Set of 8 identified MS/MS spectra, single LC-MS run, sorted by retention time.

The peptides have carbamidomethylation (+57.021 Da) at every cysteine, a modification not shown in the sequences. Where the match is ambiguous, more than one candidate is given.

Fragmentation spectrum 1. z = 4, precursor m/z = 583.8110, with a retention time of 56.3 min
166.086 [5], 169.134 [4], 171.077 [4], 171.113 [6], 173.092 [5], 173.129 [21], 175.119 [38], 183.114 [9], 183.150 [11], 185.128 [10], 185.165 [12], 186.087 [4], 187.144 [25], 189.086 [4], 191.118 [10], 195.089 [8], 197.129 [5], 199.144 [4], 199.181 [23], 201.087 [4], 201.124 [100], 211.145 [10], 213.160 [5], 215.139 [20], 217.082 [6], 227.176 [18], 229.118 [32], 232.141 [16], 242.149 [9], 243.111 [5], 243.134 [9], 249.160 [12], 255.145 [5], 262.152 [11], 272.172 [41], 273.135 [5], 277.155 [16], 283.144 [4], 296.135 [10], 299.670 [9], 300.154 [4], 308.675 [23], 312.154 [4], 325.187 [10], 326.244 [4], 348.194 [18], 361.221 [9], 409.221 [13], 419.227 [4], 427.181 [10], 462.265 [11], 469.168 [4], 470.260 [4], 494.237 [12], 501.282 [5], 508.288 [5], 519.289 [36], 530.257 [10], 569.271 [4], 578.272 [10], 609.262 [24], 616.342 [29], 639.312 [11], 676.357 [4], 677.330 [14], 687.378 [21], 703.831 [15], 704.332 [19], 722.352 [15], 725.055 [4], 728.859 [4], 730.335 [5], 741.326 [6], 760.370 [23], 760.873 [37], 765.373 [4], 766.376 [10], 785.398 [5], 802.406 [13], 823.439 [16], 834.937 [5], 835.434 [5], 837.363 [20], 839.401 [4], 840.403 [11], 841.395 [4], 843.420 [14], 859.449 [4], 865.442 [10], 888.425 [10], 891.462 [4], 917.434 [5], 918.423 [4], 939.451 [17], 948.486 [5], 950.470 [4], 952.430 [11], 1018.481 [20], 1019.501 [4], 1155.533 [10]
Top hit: AALTGHLVLSTLHTN(deam)DAPGTVSR, 99%
Precursor mass error: -1.4 ppm; Measured neutral mass: 2331.215 Da; Residues the ladder does not order: A1-H6, S10-L12
Peak assignments: 175.119 y1+, 262.152 y2+, 361.221 y3+, 462.265 y4+, 519.289 y5+, 616.342 y6+, 308.675 y6++, 687.378 y7+, 802.406 y8+, 917.434 y9+, 1018.481 y10+, 1155.533 y11+, 578.272 y11++, 728.859 y14++, 785.398 y15++, 834.937 y16++, 891.462 y17++, 823.439 b16++, 501.282 y5-H2O+, 299.670 y6-H2O++, 569.271 y11-H2O++, 296.135 int(TGH), 326.244 int(LVL), 409.221 int(LTGH), 469.168 int(HTN(deam)D), 835.434 y16++ isotope

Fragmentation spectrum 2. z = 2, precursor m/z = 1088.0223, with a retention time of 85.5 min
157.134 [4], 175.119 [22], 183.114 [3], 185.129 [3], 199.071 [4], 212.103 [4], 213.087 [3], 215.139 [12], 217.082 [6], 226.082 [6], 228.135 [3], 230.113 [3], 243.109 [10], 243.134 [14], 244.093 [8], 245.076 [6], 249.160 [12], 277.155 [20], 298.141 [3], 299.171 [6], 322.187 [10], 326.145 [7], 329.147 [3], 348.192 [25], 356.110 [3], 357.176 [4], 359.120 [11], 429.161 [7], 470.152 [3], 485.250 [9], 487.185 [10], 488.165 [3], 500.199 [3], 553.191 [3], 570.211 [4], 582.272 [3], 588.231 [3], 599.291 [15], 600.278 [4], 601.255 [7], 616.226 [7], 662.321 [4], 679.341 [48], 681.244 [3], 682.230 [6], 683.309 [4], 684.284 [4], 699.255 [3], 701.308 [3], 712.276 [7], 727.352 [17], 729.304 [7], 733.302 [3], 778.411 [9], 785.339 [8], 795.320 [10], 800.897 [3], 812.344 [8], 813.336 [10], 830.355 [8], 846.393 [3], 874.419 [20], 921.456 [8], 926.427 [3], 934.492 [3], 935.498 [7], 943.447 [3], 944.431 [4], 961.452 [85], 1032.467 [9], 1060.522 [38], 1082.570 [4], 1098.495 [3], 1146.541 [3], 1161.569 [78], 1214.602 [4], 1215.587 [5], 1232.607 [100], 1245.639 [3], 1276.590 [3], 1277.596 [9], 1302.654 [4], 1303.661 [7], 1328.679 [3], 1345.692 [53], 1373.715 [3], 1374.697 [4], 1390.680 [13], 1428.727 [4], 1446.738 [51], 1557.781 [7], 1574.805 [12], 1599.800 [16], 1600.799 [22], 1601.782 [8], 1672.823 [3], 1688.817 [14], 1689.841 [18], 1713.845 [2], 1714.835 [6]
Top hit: IENEN(deam)QTLATVSFQNYFR, 90%; alternatively IEN(deam)ENQTLATVSFQNYFR, 10%
The fragments leave the site open.
Precursor mass error: +0.9 ppm; Measured neutral mass: 2174.030 Da; Residues the ladder does not order: I1-E2
Peak assignments for the leading candidate: 175.119 y1+, 322.187 y2+, 485.250 y3+, 599.291 y4+, 727.352 y5+, 874.419 y6+, 961.452 y7+, 1060.522 y8+, 1161.569 y9+, 1232.607 y10+, 1345.692 y11+, 1446.738 y12+, 1574.805 y13+, 1689.841 y14+, 243.134 b2+, 357.176 b3+, 729.304 b6+, 830.355 b7+, 943.447 b8+, 1214.602 b11+, 582.272 y4-NH3+, 944.431 y7-NH3+, 1215.587 y10-NH3+, 1428.727 y12-H2O+, 1557.781 y13-NH3+, 712.276 b6-NH3+, 812.344 b7-H2O+, 813.336 b7-NH3+, 1098.495 b10-NH3+, 215.139 a2+, 701.308 a6+, 157.134 int(LA-CO), 185.129 int(LA), 212.103 int(QT-H2O), 217.082 int(EN(deam)-CO), 226.082 int(EN-H2O), 230.113 int(QT), 243.109 int(QN), 244.093 int(EN), 245.076 int(EN(deam)), 359.120 int(NEN(deam)), 488.165 int(ENEN(deam))

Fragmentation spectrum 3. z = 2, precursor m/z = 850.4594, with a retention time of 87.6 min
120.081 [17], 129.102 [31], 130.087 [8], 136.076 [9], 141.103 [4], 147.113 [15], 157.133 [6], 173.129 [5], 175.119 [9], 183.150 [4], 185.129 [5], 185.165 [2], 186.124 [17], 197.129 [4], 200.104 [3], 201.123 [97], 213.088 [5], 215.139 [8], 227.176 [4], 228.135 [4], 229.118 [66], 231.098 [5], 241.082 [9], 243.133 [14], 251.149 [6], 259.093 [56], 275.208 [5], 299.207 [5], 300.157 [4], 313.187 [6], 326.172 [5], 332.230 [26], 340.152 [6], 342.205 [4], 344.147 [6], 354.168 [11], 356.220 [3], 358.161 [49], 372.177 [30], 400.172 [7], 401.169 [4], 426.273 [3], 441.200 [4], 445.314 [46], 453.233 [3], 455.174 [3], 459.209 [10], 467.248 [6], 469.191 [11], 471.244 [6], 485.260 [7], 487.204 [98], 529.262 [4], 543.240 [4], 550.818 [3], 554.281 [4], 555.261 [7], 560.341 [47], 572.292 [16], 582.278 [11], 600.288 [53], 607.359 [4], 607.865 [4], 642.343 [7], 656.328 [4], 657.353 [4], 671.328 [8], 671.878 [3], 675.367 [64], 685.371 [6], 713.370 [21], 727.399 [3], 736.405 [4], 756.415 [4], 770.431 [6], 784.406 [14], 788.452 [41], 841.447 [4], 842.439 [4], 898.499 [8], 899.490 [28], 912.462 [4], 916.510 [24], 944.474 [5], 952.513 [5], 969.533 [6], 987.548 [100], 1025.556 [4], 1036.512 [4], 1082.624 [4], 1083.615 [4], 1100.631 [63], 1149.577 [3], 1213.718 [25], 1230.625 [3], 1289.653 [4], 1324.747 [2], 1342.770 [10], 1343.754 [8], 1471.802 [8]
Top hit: DIEELLAQIN(deam)DIGKK, 99%
Precursor mass error: +0.2 ppm; Measured neutral mass: 1698.904 Da; Residues the ladder does not order: D1-I2
Peak assignments: 147.113 y1+, 275.208 y2+, 332.230 y3+, 445.314 y4+, 560.341 y5+, 675.367 y6+, 788.452 y7+, 916.510 y8+, 987.548 y9+, 1100.631 y10+, 550.818 y10++, 1213.718 y11+, 607.359 y11++, 1342.770 y12+, 671.878 y12++, 1471.802 y13+, 736.405 y13++, 229.118 b2+, 358.161 b3+, 487.204 b4+, 600.288 b5+, 713.370 b6+, 784.406 b7+, 912.462 b8+, 1025.556 b9+, 129.102 y1-H2O+, 130.087 y1-NH3+, 657.353 y6-H2O+, 898.499 y8-H2O+, 899.490 y8-NH3+, 969.533 y9-H2O+, 1082.624 y10-H2O+, 1083.615 y10-NH3+, 1324.747 y12-H2O+, 727.399 y13-H2O++, 340.152 b3-H2O+, 469.191 b4-H2O+, 582.278 b5-H2O+, 201.123 a2+, 459.209 a4+, 572.292 a5+, 756.415 a7+, 841.447 precursor-H2O++, 157.133 int(LA-CO), 185.129 int(LA), 186.124 int(GK), 200.104 int(AQ), 215.139 int(IE-CO), 227.176 int(LL), 231.098 int(EE-CO), 241.082 int(EE-H2O), 243.133 int(IE), 259.093 int(EE), 299.207 int(IGK), 313.187 int(LAQ), 344.147 int(IN(deam)D), 354.168 int(IEE-H2O), 356.220 int(ELL), 372.177 int(IEE), 401.169 int(N(deam)DIG), 426.273 int(LLAQ), 485.260 int(IEEL), 607.865 y11++ isotope

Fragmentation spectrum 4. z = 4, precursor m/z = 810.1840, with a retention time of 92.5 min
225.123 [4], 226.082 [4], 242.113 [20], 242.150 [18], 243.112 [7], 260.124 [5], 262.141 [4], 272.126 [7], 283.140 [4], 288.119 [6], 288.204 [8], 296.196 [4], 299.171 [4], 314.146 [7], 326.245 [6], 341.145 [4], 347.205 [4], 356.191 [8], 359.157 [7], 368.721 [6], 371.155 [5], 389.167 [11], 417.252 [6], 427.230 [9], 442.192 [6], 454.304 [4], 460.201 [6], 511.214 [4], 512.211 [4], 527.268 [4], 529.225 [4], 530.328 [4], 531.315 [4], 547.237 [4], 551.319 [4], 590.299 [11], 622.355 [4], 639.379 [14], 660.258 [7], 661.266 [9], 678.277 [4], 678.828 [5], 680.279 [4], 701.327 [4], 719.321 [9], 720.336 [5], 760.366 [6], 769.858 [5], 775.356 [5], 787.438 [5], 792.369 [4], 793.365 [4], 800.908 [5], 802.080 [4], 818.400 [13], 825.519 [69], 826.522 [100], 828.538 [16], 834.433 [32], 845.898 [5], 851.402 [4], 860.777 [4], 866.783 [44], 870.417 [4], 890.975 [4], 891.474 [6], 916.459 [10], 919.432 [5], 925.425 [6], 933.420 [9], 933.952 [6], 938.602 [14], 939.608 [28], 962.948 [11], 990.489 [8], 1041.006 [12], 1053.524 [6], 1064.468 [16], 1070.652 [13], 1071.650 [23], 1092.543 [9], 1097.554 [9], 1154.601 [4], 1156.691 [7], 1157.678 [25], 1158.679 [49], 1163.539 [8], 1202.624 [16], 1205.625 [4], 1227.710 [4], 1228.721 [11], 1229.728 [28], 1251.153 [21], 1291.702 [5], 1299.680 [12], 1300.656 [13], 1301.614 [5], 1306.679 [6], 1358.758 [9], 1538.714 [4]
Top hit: LVLQNAPPPLLTLQSLHTHVMDVEGGETAR via the M+1 peak, 99%
Measured neutral mass: 3236.707 Da (M+1 peak); Residues the ladder does not order: L1-L3, N5-A6, P9-L10, Q14-L16, T18-H19, G25-E27, T28-R30
Peak assignments: 347.205 y3+, 590.299 y6+, 719.321 y7+, 818.400 y8+, 933.420 y9+, 1064.468 y10+, 1163.539 y11+, 701.327 y13++, 1538.714 y14+, 769.858 y14++, 933.952 y17++, 990.489 y18++, 1041.006 y19++, 1097.554 y20++, 1202.624 y22++, 802.080 y22+++, 1251.153 y23++, 834.433 y23+++, 1299.680 y24++, 866.783 y24+++, 326.245 b3+, 454.304 b4+, 639.379 b6+, 1156.691 b11+, 925.425 y17-NH3++, 551.319 b5-NH3+, 622.355 b6-NH3+, 283.140 int(NAP), 288.119 int(GET), 314.146 int(QNA), 356.191 int(LQN), 359.157 int(GETA), 427.230 int(LQNA)

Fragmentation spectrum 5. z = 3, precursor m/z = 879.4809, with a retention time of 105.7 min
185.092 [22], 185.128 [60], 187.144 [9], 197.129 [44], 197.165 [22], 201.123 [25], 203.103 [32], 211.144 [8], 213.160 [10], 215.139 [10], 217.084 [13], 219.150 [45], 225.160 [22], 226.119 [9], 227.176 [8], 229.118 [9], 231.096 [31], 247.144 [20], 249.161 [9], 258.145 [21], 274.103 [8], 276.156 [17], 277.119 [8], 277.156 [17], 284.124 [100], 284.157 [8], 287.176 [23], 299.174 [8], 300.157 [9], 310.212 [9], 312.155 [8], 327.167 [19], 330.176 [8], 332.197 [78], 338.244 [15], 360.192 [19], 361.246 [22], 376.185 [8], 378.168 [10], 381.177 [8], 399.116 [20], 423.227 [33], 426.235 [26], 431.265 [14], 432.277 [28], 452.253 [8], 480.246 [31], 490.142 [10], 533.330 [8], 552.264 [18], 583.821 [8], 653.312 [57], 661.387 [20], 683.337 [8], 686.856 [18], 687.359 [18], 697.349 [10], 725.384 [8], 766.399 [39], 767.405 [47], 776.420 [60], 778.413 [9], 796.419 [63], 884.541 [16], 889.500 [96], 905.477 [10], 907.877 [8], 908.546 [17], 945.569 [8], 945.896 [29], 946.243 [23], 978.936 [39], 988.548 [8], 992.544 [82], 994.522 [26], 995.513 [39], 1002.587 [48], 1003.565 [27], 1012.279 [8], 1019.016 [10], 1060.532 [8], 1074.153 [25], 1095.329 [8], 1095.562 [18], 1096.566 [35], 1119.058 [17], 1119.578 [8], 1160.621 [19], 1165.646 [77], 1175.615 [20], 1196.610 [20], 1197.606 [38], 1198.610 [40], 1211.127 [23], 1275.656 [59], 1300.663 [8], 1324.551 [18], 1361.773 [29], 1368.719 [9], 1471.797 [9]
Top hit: LN(deam)AAPTQVPVPADPVYLLDQTATIK, 98%
Precursor mass error: +3.8 ppm; Measured neutral mass: 2635.421 Da; Residues the ladder does not order: L1-N2, A4-Q7, P9-V10, P11-A12, P14-V15, T23-K25
Peak assignments: 361.246 y3+, 432.277 y4+, 533.330 y5+, 661.387 y6+, 776.420 y7+, 889.500 y8+, 1002.587 y9+, 1165.646 y10+, 1361.773 y12+, 229.118 b2+, 300.157 b3+, 697.349 b7+, 796.419 b8+, 992.544 b10+, 1160.621 b12+, 1275.656 b13+, 1471.797 b15+, 552.264 b6-NH3+, 778.413 b8-H2O+, 201.123 a2+, 284.124 int(PAD), 312.155 int(DPV), 327.167 int(PTQ), 360.192 int(PVY), 381.177 int(PADP), 426.235 int(PTQV), 480.246 int(PVPAD)

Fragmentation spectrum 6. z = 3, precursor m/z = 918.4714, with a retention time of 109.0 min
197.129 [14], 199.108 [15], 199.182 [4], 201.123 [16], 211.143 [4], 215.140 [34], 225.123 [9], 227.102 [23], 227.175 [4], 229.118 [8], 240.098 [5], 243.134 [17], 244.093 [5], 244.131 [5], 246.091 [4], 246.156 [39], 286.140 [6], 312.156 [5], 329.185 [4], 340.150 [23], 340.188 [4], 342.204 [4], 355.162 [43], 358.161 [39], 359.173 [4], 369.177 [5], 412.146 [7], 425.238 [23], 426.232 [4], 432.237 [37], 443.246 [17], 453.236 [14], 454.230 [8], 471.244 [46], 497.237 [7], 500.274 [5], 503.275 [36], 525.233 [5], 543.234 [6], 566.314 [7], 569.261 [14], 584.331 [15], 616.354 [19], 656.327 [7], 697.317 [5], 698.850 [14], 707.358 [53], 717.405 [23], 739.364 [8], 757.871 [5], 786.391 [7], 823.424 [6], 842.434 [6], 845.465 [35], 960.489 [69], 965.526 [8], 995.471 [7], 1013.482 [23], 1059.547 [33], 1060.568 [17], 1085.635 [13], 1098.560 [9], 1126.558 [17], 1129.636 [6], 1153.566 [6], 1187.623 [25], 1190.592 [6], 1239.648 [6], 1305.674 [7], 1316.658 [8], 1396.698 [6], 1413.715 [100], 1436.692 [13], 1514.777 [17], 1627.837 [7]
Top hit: EIDIIEQN(deam)GILTPEQVDQTLAWAR, 99%
Precursor mass error: +0.2 ppm; Measured neutral mass: 2752.392 Da; Residues the ladder does not order: E1-I2, E6-G9, A23-R24
Peak assignments: 246.156 y2+, 432.237 y3+, 503.275 y4+, 616.354 y5+, 717.405 y6+, 845.465 y7+, 960.489 y8+, 1059.547 y9+, 1187.623 y10+, 1316.658 y11+, 1413.715 y12+, 707.358 y12++, 1514.777 y13+, 757.871 y13++, 1627.837 y14+, 243.134 b2+, 358.161 b3+, 471.244 b4+, 584.331 b5+, 1013.482 b9+, 1126.558 b10+, 1239.648 b11+, 1396.698 y12-NH3+, 698.850 y12-NH3++, 225.123 b2-H2O+, 340.150 b3-H2O+, 453.236 b4-H2O+, 566.314 b5-H2O+, 823.424 b7-H2O+, 995.471 b9-H2O+, 215.140 a2+, 1098.560 a10+, 199.108 int(TP), 199.182 int(II-CO), 201.123 int(ID-CO), 227.102 int(PE), 227.175 int(II), 229.118 int(ID), 244.093 int(QN(deam)), 286.140 int(N(deam)GI), 342.204 int(IDI), 355.162 int(PEQ), 454.230 int(PEQV), 569.261 int(PEQVD), 697.317 int(PEQVDQ)

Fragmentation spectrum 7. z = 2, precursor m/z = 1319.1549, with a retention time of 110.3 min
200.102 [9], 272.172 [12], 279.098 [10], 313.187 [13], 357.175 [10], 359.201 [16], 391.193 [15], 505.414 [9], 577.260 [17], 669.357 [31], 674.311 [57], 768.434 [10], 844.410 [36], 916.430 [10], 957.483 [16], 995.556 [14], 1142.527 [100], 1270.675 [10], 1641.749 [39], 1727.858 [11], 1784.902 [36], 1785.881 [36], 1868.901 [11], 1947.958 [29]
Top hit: NVVEQVVNLGEEALPELEPADSER via the M+1 peak, 90%
Measured neutral mass: 2636.295 Da (M+1 peak); Residues the ladder does not order: N1-V3, E4-V6, N8-L9, G10-L14, P15-E16, L17-E18, A20-D21, S22-R24
Peak assignments: 391.193 y3+, 577.260 y5+, 674.311 y6+, 916.430 y8+, 1142.527 y10+, 1641.749 y15+, 1868.901 y17+, 313.187 b3+, 669.357 b6+, 768.434 b7+, 995.556 b9+, 357.175 int(VEQ)

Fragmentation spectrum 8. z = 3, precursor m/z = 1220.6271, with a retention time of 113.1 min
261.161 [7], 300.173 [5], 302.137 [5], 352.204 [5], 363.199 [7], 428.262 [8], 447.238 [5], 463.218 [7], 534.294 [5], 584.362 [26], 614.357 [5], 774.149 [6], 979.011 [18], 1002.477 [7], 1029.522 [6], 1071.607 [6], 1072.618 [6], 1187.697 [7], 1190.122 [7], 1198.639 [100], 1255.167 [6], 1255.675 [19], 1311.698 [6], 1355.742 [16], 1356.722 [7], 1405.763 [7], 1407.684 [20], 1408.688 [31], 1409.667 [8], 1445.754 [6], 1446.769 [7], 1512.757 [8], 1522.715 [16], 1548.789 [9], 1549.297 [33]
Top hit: FLSDVGN(deam)DTSLIPQLTPEGIDLFNASTLDRPGVR via the M+1 peak, 85%; alternatively FLSDVGNDTSLIPQLTPEGIDLFNASTLDRPGVR via the M+2 peak, 5%
A deamidated peptide is hard to tell from a heavier isotope of the unmodified one.
Measured neutral mass: 3658.859 Da (M+1 peak); Residues the ladder does not order: F1-L2, S3-D4, G6-D8, T9-S10, P13-L15, P17-N24, A25-D29, P31-R34
Peak assignments for the leading candidate: 428.262 y4+, 584.362 y5+, 1071.607 y10+, 979.011 y18++, 1029.522 y19++, 1198.639 y22++, 1255.167 y23++, 1311.698 y24++, 1405.763 y26++, 1549.297 y29++, 261.161 b2+, 463.218 b4+, 1190.122 y22-NH3++, 302.137 int(SDV), 1072.618 y10+ isotope, 1255.675 y23++ isotope

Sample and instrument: The sample was obtained from Myxococcus xanthus DK 1622. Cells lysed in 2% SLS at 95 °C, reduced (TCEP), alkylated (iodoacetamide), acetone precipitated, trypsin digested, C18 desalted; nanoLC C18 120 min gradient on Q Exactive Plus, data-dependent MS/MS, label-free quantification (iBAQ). Sample details: strain: DK1622 derivative. Protease: trypsin.